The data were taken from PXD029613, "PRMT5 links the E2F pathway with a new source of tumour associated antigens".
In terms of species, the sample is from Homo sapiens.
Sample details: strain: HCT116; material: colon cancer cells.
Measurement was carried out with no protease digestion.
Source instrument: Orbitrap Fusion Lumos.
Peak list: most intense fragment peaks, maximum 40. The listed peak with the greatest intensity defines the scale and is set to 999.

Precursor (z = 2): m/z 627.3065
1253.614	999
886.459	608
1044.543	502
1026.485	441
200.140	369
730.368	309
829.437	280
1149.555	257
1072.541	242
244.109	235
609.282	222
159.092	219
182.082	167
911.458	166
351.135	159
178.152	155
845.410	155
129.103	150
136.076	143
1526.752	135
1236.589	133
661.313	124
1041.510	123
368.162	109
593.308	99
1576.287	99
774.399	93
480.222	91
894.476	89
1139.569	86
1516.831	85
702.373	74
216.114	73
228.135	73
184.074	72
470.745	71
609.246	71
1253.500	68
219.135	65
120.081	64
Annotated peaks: 1253.614: prec, 886.459: b8, 1044.543: a9, 1026.485: y8, 200.140: a2, 730.368: b6, 829.437: b7, 1072.541: b9, 244.109: int(GW), 159.092: imm(W), 182.082: y1, 911.458: y7, 136.076: imm(Y), 661.313: y5, 368.162: y2, 593.308: b5, 774.399: y6, 480.222: b4, 1139.569: y9, 702.373: a6, 216.114: int(GW-CO), 228.135: b2
Rank 1: NIDHLHVGWY 99%
PTMs: none
Formula: C59H80N16O15
Calculated mass: 1252.5989 Da
Precursor error: -0.4 ppm
Matched intensity: 72%
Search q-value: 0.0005
Taxon: Homo sapiens
Precursor neutral mass: 1252.598 Da